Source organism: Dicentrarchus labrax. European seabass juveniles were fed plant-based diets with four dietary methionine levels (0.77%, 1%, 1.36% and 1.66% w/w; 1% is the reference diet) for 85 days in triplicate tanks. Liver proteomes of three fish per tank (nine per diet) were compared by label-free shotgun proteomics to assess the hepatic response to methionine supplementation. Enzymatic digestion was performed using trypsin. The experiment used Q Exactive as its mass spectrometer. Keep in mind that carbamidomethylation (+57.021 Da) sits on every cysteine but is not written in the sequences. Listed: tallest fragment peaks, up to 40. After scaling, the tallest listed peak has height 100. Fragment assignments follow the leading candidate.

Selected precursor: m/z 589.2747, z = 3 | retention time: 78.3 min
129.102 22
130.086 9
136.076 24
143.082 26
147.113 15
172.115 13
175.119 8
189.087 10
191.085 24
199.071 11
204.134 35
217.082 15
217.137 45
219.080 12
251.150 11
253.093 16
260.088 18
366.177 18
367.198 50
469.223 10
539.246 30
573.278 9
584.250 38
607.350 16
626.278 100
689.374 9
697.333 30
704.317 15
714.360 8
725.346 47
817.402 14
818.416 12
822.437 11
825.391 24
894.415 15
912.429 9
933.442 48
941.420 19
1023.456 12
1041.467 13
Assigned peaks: y1 +K 147.113; y2 +G 204.134; y3 +Y 367.198; y5 +GD 539.246; y6 +S 626.278; y7 +V 725.346; y9 +SE 941.420; b2 +SM 219.080; b4 +IH 469.223; b5 +D 584.250; b6 +L 697.333; b7 +Q 825.391; b8 +S 912.429; b9 +E 1041.467; y1-H2O 129.102; y1-NH3 130.086; b8-H2O 894.415; b9-H2O 1023.456; a2 191.085; SE-CO internal 189.087; SE-H2O internal 199.071; SE internal 217.082; IH internal 251.150; HD internal 253.093; SGD internal 260.088; IHD internal 366.177; Imm-Y 136.076
Peptide: SMIHDLQSEVSGDYGK - 99%
Modifications: none
Monoisotopic mass: 1764.7989 Da
Share of listed intensity explained: 73%
Cleavages seen: 12 of 15
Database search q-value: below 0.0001
Source protein: Annexin (anxa3b, A0A8C4DGW2)
Order taken from the database: S1-M2, I3-H4, G12-D13